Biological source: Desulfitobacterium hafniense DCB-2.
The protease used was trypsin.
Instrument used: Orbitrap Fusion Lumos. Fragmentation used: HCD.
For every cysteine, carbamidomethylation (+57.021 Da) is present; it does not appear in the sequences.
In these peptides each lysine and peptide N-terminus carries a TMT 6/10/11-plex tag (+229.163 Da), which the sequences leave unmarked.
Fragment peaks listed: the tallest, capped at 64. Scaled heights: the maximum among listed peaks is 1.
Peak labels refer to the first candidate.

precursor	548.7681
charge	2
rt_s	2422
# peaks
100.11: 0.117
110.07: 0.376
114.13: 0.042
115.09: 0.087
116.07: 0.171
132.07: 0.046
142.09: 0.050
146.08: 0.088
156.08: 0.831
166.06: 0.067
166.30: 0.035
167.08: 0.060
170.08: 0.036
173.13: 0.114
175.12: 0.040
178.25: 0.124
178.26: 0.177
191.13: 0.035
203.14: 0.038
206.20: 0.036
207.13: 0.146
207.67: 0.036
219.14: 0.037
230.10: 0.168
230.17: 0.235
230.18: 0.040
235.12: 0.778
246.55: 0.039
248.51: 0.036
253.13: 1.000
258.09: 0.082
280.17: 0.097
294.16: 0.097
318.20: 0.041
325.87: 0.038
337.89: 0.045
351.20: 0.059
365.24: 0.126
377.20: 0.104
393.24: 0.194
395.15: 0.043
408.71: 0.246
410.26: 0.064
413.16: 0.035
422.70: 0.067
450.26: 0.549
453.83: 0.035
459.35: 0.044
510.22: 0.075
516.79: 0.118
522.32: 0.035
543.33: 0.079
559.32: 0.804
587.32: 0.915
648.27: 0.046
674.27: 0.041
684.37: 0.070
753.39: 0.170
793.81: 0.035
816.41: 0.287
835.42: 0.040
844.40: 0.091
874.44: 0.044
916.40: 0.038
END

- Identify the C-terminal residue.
  Histidine, symbol H.

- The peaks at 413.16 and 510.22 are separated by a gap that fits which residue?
  A gap of 97.06 fits proline (P), residue mass 97.05.

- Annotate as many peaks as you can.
  Imm-H 110.07, y1 156.08, int. PC-CO 230.10, whole tag 230.17, y2-H2O 235.12, y2 253.13, int. PC 258.09, a1 365.24, b1 393.24, y3-H2O 395.15, y3 413.16, b5 2+ 422.70, b2 450.26, y4 510.22, a3 559.32, b3 587.32, b4 684.37, a5 816.41, b5 844.40

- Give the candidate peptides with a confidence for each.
  - YGHPCPH: 0.99

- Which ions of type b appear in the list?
  b1, b2, b3, b4 and b5.

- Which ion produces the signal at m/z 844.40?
  m/z 844.40 is identified as b5, representing the first 5 residues (YGHPC), charge 1+.